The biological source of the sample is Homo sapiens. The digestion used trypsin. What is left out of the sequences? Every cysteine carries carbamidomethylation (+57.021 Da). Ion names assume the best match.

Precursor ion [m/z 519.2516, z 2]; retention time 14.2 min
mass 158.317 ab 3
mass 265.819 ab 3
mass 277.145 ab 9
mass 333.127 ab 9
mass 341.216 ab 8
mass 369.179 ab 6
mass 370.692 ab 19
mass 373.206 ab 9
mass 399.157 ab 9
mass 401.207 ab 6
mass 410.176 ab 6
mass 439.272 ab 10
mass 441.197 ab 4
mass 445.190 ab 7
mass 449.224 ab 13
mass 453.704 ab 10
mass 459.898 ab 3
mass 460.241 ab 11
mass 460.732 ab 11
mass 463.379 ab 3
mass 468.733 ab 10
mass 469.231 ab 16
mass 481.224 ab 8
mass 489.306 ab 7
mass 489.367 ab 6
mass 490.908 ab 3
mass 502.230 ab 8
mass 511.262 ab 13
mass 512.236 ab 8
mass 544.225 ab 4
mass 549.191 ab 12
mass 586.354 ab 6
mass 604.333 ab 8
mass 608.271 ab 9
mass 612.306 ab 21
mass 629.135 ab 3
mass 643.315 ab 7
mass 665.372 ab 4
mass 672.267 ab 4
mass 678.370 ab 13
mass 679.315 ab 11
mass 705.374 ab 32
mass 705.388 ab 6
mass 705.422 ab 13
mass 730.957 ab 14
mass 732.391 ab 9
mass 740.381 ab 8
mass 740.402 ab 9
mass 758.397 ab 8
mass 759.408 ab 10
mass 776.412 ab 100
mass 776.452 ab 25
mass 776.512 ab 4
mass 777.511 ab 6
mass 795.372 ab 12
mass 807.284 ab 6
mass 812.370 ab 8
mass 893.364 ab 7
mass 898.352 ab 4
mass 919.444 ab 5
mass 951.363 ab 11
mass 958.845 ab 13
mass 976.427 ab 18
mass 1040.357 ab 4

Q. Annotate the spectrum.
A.
- y4, 489.31
- y5, 604.33
- y6, 705.37
- y7, 776.41
- y8²⁺, 468.73
- b3, 333.13
- b5, 549.19
- y7-H2O, 758.40
- int(ATDL), 401.21

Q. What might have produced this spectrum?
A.
  TCATDLQTK 99%

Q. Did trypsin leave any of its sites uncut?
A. No.

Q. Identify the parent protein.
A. 3'(2'),5'-bisphosphate nucleotidase 1 (BPNT1, O95861), residues 41 to 49.

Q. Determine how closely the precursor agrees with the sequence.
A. The deviation from the calculated m/z of 519.2502 is +2.6 ppm.